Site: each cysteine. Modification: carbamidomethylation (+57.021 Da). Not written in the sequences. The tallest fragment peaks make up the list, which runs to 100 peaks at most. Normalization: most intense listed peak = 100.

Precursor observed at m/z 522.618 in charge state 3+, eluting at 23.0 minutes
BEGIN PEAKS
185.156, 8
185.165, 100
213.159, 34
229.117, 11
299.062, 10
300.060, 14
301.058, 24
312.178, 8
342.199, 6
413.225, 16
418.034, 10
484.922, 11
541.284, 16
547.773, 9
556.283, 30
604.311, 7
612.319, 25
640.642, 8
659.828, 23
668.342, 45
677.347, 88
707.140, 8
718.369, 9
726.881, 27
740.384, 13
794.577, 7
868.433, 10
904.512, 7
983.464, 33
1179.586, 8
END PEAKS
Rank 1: LVELKDQQAQTHR 0.99
Modified residues: none; Theoretical neutral mass: 1564.8322 Da; Matched intensity: 80%; Cleavages seen: 11 of 12; Neutral mass: 1564.832 Da
Peak assignments:
| m/z | ion |
|---|---|
| 185.17 | a2 |
| 213.16 | b2 |
| 229.12 | int VE |
| 312.18 | y2 |
| 342.20 | b3 |
| 413.23 | y3 |
| 484.92 | y12^3+ |
| 541.28 | y4 |
| 547.77 | y9-17^2+ |
| 556.28 | y9^2+ |
| 604.31 | y10-17^2+ |
| 612.32 | y5 |
| 668.34 | y11-18^2+ |
| 677.35 | y11^2+ |
| 718.37 | y12-17^2+ |
| 726.88 | y12^2+ |
| 740.38 | y6 |
| 868.43 | y7 |
| 983.46 | y8 |

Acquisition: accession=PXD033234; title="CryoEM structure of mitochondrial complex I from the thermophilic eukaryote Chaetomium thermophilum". Derived from Thermochaetoides thermophila. The sample: material: purified mitochondrial complex I. Enzyme: trypsin. The mass spectrometer used was Orbitrap Fusion Lumos, with HCD as the fragmentation method.